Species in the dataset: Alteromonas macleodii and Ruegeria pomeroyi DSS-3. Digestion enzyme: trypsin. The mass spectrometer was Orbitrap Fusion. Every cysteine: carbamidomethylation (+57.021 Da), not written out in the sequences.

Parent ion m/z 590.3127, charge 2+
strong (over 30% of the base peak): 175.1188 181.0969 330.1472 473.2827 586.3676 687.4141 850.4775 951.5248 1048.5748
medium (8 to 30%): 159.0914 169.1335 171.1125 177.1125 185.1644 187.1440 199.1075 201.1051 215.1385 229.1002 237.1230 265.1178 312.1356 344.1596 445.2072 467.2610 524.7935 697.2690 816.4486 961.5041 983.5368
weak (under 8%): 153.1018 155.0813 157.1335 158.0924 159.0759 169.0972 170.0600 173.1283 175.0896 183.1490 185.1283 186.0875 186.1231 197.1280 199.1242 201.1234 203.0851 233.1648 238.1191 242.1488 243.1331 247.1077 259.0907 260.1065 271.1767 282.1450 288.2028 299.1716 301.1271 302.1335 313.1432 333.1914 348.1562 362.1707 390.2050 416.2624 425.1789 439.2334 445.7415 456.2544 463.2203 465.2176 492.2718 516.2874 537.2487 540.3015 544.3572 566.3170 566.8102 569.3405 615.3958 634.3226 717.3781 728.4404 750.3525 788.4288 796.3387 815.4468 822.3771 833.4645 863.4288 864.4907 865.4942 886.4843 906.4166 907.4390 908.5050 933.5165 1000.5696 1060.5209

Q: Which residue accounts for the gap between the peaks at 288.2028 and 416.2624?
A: They sit 128.0596 apart, and that matches glutamine (Q) (residue mass 128.0586).

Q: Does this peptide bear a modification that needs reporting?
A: The answer is no.

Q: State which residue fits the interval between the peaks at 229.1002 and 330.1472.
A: Peak-to-peak difference 101.0470; matches threonine (T), residue mass 101.0477.

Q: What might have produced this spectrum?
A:
  MPTYTIGQLR (confidence 99%)

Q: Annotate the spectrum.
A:
* 687.4141 = y6
* 951.5248 = y8
* 850.4775 = y7
* 473.2827 = y4
* 586.3676 = y5
* 175.1188 = y1
* 1048.5748 = y9
* 181.0969 = int(PT-H2O)
* 330.1472 = b3
* 199.1075 = int(PT)
* 171.1125 = int(IG)
* 237.1230 = int(TY-CO)
* 524.7935 = y9^2
* 201.1051 = a2
* 229.1002 = b2
* 344.1596 = int(PTY-H2O)
* 187.1440 = int(TI-CO)
* 312.1356 = b3-H2O
* 215.1385 = int(TI)
* 265.1178 = int(TY)
* 467.2610 = y8-H2O^2
* 933.5165 = y8-H2O
* 197.1280 = int(TI-H2O)
* 271.1767 = y2-NH3
* 158.0924 = y1-NH3
* 186.0875 = int(GQ)
* 242.1488 = int(QL)
* 362.1707 = int(PTY)
* 416.2624 = y3
* 288.2028 = y2
* 299.1716 = int(IGQ)
* 456.2544 = y4-NH3
* 247.1077 = int(TY-H2O)
* 463.2203 = int(PTYT)
* 569.3405 = y5-NH3

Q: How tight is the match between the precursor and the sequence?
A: Computed m/z 590.3132, giving -0.8 ppm error.

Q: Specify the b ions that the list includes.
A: b2 and b3.

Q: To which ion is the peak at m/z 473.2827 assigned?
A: m/z: 473.2827 | Ion: y4 | Description: the last 4 residues (GQLR), charge 1+